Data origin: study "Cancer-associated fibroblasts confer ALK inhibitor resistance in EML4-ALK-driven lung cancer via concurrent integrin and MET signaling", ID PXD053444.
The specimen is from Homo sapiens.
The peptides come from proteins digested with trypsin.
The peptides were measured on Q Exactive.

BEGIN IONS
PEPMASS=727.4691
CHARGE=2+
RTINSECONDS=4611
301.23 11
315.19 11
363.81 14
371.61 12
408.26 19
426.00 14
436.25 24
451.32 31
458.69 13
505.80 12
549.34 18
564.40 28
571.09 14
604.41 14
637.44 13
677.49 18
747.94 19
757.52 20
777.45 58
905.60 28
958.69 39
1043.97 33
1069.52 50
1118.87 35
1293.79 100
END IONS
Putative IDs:
  [TMTpro]-MILDLLK[TMTpro]: 50%
  [TMTpro]-MLLDILK[TMTpro]: 50%
Observed mass: 1452.924 Da
Fragment matches under the best match:
777.45	b4+
451.32	y1+
564.40	y2+
905.60	y5+
436.25	b1+
408.26	a1+
677.49	y3+
549.34	b2+